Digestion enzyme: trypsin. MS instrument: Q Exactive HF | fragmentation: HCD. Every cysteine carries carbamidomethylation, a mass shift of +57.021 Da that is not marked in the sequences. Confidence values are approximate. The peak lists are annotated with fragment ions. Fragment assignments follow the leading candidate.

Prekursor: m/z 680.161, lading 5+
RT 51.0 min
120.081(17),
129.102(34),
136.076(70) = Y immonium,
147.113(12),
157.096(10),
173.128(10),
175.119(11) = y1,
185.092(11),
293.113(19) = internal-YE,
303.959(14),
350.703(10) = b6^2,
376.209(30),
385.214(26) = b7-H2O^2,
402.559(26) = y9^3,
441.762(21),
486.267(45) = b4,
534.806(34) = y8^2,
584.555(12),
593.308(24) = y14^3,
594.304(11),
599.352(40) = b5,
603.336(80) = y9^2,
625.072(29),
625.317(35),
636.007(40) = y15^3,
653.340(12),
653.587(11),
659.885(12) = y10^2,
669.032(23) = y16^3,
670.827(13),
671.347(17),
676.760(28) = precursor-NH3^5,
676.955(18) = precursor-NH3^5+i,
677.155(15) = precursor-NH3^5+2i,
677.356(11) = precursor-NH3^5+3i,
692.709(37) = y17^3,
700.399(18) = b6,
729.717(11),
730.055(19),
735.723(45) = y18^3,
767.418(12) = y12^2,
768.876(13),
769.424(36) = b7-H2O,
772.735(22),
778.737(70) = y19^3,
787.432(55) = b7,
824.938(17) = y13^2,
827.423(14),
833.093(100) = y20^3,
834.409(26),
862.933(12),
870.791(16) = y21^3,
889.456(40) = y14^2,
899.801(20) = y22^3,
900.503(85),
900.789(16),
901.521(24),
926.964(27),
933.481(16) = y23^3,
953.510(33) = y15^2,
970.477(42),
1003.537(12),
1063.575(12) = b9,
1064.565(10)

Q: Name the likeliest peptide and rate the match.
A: RTEVLTSLYEEAVKEDNTIHWTRPQKPR 0.99

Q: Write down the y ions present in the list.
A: y1, y8, y9, y10, y12, y13, y14, y15, y16, y17, y18, y19, y20, y21, y22 and y23.

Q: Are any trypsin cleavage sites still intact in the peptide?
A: Cleavage did not occur after R1 and K14; the total is 2.

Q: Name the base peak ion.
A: The signal at m/z 833.093 is annotated y20^3: the last 20 residues (YEEAVKEDNTIHWTRPQKPR), charge 3+.

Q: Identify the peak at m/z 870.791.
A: m/z 870.791, ion y21^3, the last 21 residues (LYEEAVKEDNTIHWTRPQKPR), charge 3+.